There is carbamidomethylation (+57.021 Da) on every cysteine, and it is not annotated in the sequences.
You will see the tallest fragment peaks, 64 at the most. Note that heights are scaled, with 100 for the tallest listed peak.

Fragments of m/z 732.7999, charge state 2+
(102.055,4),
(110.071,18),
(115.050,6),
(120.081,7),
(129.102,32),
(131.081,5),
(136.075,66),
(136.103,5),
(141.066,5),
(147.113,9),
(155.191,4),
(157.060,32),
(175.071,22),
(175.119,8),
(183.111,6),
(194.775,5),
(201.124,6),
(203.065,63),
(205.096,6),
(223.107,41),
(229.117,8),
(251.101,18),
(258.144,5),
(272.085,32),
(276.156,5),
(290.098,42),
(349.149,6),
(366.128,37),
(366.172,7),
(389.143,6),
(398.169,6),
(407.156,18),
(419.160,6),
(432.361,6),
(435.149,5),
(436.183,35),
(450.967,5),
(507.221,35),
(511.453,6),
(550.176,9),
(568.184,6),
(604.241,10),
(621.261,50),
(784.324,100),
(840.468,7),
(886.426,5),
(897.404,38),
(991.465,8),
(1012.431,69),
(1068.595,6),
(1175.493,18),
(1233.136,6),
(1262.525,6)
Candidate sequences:
1. SDSYDIYNACEK (0.99)
Modified residues: only the fixed ones | Precursor error: -1.5 ppm | Cleavages seen: 10 of 11 | Source protein: Nicotinamide phosphoribosyltransferase (NAMPT, P43490) | Residues: 278-289 | Species: Homo sapiens | Residues whose order the peaks leave open: S1-D2
Marked peaks: 102.055 is Imm-E, 129.102 is y1-H2O, 136.075 is Imm-Y, 147.113 is y1, 175.071 is a2, 201.124 is internal DI-CO, 203.065 is b2, 223.107 is internal SY-CO, 229.117 is internal DI, 251.101 is internal SY, 258.144 is y2-H2O, 272.085 is b3-H2O, 276.156 is y2, 290.098 is b3, 349.149 is internal YNA, 366.128 is internal DSY, 419.160 is y3-NH3, 435.149 is b4-H2O, 436.183 is y3, 507.221 is y4, 550.176 is b5-H2O, 568.184 is b5, 604.241 is y5-NH3, 621.261 is y5, 784.324 is y6, 897.404 is y7, 1012.431 is y8, 1175.493 is y9, 1262.525 is y10

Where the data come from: The material is from Homo sapiens. Conditions of this sample: material: urine; method: MStern blot, Q Exactive, 75 min gradient, DDA. The fragmentation method was HCD.